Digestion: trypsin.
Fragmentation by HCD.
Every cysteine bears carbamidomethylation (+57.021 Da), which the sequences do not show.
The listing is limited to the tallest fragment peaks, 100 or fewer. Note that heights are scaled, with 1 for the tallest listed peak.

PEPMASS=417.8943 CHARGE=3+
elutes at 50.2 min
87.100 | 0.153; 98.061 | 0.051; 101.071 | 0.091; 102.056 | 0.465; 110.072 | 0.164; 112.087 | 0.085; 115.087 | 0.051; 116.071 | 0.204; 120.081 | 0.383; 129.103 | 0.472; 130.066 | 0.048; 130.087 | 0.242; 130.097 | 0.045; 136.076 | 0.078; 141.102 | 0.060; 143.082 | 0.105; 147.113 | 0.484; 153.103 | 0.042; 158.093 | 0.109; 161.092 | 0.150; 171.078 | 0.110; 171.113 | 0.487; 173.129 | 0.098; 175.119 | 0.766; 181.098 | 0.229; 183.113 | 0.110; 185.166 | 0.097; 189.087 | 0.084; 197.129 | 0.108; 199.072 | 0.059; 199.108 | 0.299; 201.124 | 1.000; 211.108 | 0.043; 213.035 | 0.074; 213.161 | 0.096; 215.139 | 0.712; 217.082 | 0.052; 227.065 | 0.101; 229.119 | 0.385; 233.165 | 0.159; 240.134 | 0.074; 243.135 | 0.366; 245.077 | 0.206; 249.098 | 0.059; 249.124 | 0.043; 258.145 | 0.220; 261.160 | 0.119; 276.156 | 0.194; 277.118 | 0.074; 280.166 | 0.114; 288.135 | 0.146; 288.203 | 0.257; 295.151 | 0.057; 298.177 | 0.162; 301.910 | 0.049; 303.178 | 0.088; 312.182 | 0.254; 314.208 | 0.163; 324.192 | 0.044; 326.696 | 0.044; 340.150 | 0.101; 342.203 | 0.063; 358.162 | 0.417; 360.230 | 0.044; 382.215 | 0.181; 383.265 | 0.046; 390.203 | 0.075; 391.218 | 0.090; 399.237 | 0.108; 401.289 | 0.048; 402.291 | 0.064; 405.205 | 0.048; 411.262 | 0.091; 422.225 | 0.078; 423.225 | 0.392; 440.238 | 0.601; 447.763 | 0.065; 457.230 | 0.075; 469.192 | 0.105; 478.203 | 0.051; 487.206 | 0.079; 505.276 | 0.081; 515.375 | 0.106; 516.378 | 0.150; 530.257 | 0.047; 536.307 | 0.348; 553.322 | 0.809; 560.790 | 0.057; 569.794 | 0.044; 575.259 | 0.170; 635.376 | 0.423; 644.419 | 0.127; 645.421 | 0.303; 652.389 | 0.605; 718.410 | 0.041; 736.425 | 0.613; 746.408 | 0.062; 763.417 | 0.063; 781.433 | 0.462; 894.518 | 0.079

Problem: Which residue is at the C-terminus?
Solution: It is arginine (R).

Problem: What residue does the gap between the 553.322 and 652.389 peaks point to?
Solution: Taking the difference yields 99.067, in agreement with valine (V), residue mass 99.068.

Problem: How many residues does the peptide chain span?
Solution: The peptide has 10 residues.

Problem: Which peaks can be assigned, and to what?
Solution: 175.119 y1 +R, 312.182 y2 +H, 440.238 y3 +Q, 553.322 y4 +I, 652.389 y5 +V, 326.696 y5++, 781.433 y6 +E, 391.218 y6++, 894.518 y7 +L, 447.763 y7++, 505.276 y8++ +D, 569.794 y9++ +E, 243.135 b2 +LE, 358.162 b3 +D, 158.093 y1-NH3, 295.151 y2-NH3, 422.225 y3-H2O, 763.417 y6-H2O, 382.215 y6-H2O++, 560.790 y9-H2O++, 340.150 b3-H2O, 215.139 a2, 324.192 LEV-H2O internal, 342.203 LEV internal, 457.230 DLEV internal, 487.206 EDLE internal, 101.071 immonium Q, 102.056 immonium E, 110.072 immonium H, 112.087 immonium R-NH3

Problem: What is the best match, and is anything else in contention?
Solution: {"LEDLEVIQHR": "99%"}